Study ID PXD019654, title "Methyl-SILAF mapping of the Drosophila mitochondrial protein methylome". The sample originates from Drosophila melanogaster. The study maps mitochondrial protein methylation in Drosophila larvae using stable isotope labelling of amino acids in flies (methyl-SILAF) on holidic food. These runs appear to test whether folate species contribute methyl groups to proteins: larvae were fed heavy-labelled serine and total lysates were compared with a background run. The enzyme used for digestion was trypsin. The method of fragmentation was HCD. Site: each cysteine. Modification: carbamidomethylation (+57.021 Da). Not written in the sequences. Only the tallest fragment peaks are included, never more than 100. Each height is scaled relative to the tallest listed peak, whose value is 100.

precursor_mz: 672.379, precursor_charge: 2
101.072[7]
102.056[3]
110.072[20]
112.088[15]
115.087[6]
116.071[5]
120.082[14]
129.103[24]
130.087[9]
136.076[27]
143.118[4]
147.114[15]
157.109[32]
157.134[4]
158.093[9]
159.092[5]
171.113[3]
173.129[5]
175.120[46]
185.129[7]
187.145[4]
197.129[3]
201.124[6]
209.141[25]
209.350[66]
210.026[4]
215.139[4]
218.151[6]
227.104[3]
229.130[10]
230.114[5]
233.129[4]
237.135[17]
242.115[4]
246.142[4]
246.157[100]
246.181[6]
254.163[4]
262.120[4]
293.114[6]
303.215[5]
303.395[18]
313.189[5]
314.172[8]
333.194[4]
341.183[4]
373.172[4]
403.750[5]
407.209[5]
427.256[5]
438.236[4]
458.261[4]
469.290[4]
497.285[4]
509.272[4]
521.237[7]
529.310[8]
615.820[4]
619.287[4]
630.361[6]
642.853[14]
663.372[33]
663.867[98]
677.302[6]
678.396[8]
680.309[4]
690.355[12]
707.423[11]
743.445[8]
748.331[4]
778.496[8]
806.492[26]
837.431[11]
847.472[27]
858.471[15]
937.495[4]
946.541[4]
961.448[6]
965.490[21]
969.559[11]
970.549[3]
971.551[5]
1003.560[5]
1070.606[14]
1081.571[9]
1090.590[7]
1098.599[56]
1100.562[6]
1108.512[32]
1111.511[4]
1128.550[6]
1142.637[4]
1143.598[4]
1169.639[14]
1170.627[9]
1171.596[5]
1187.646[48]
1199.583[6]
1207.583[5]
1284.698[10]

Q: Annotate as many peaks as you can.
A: 102.056 Imm-E; 112.088 Imm-R-NH3; 136.076 Imm-Y; 157.109 y1-H2O; 158.093 y1-NH3; 175.120 y1; 197.129 internal VP; 229.130 y2-NH3; 237.135 b2-NH3; 242.115 internal PSG; 246.157 y2; 254.163 b2; 293.114 internal YE; 341.183 internal PSGV; 403.750 b8(2+); 438.236 internal PSGVP; 469.290 a5; 497.285 b5; 521.237 y4-NH3; 663.372 parent-H2O(2+); 663.867 parent-NH3(2+); 707.423 b7; 778.496 a8; 806.492 b8; 847.472 y7; 946.541 y8; 969.559 b9; 1003.560 y9; 1070.606 a10; 1081.571 b10-NH3; 1090.590 y10; 1098.599 b10; 1169.639 b11; 1170.627 y11-NH3; 1187.646 y11

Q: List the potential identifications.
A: RPSGVPLVYEAR (prob. 99%)

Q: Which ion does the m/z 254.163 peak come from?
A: The identity of the m/z 254.163 peak is b2: the first 2 residues (RP), charge 1+.

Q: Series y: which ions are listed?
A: y1, y2, y7, y8, y9, y10 and y11.

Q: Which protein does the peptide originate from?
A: Phosphoenolpyruvate carboxykinase [GTP] (Pepck2, Q7JXB5), residues 455 to 466; number of other genes with the same peptide: 1.

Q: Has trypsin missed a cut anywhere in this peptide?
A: Count: 0.